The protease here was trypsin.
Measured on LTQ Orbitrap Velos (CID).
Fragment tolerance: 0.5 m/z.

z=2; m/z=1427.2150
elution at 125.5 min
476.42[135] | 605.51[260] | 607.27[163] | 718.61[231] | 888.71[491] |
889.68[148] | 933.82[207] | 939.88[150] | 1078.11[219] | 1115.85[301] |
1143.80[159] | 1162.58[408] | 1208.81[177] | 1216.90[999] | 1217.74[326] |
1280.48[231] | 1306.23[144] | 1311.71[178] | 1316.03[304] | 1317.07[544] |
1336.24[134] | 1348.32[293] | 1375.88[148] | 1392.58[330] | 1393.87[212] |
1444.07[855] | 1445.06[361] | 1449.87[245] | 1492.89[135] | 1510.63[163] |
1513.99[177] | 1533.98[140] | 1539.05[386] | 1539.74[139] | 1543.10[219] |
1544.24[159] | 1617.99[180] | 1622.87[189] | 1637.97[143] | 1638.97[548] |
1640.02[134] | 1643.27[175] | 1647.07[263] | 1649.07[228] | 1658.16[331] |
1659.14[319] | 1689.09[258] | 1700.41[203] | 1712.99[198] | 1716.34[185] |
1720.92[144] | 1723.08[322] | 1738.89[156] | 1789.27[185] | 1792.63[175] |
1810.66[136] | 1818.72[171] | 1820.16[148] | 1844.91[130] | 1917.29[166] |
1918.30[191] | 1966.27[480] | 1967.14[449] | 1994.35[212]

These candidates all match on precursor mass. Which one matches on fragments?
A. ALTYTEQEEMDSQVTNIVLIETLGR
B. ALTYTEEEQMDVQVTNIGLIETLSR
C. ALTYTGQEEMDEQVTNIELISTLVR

Choice B, ALTYTEEEQMDVQVTNIGLIETLSR.

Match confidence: firm, 99%
Marked peaks:
- y4, 476.42
- y5, 605.51
- y6, 718.61
- y8, 888.71
- y8 13C, 889.68
- y10, 1115.85
- y20-H2O^2, 1143.80
- y11, 1216.90
- y11 13C, 1217.74
- b11, 1311.71
- y12, 1316.03
- b12-NH3, 1393.87
- y13, 1444.07
- y13 13C, 1445.06
- b13, 1539.05
- y14, 1543.10
- y14 13C, 1544.24
- b14, 1637.97
- y15, 1658.16
- y15 13C, 1659.14
- b15-H2O, 1720.92
- b15, 1738.89
- y16, 1789.27
- y17, 1917.29
- y17 13C, 1918.30
- b17, 1966.27
- b17 13C, 1967.14